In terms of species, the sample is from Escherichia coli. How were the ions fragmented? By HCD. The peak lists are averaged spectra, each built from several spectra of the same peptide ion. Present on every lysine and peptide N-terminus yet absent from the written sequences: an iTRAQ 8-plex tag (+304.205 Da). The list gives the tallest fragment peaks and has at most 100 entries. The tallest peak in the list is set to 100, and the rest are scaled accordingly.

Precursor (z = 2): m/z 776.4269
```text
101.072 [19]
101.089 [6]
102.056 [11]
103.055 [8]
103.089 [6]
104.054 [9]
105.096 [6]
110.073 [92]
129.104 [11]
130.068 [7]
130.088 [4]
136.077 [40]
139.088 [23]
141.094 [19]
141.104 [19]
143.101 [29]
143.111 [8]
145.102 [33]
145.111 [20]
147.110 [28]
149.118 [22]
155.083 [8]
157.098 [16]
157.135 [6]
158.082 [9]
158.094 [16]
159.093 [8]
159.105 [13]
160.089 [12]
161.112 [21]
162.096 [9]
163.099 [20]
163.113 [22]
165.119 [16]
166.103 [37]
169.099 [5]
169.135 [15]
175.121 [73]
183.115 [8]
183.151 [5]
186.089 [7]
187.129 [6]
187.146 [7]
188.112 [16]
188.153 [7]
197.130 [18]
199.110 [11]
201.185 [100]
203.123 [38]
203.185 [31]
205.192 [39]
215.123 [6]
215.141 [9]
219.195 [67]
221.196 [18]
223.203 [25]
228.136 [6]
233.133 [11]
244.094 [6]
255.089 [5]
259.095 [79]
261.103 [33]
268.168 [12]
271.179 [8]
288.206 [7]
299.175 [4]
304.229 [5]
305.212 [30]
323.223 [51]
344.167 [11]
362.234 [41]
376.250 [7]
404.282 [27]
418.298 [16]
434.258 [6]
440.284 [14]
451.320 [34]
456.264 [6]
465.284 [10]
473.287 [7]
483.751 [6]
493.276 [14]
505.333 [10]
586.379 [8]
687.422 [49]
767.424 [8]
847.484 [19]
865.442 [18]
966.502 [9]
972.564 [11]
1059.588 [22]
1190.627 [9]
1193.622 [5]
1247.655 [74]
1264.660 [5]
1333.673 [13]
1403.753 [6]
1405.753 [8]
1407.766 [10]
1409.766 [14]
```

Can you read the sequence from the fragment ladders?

A precursor at m/z 776.4269 with charge 2+ means a neutral mass of 1550.839 Da.

Starting from water plus a proton (19.018), the y series reads from the C-terminus:
y1 175.121: +156.103 = R
y2 288.206: +113.085 = L/I
y4 473.287: +185.081 = a gap that could be A + N, or G + Q
y5 586.379: +113.092 = L/I
y6 687.422: +101.043 = T
y 972.564: +285.142 = a gap that could be E + R, or V + W
y 1059.588: +87.024 = S
y 1190.627: +131.039 = M
From the last y ion to the whole peptide (MH+): 361.22 = G with the terminal +304.21

b series | from N-terminus | start H+ (1.007):
b1 362.234: +361.227 = G with the terminal +304.21
b2 493.276: +131.042 = M
b 865.442: +372.166 = a mass that would fit W + W
b 966.502: +101.060 = T
b 1193.622: +227.120 = a gap that could be A + R, or L/I + N, or Q + V
b 1264.660: +71.038 = A
Gap between the last b ion and the whole peptide (MH+, less water): 269.18 = a gap that could be L/I + R

Across the two ladders, b 1193.622 to the complement of y 473.287: 114.06 = N

These singly charged ions give only part of the sequence: GMS(285.142 Da)TLNALR. Read L as L or I.

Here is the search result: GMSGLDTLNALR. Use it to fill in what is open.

285.142 = GLD (calculated 285.132)
Peptide mass: 1550.839 Da (calculated).

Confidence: 99%
Marked peaks: imm M = 104.054; y1-NH3 = 158.094; y1 = 175.121; y2-NH3 = 271.179; y2 = 288.206; internal LNA = 299.175; whole tag = 305.212; b1 = 362.234; y4-NH3 = 456.264; a2 = 465.284; y4 = 473.287; b2 = 493.276; y5 = 586.379; y6 = 687.422; prec-H2O^2 = 767.424; b6 = 865.442; b7 = 966.502; y9 = 972.564; y10 = 1059.588; y11 = 1190.627; b9 = 1193.622; b10 = 1264.660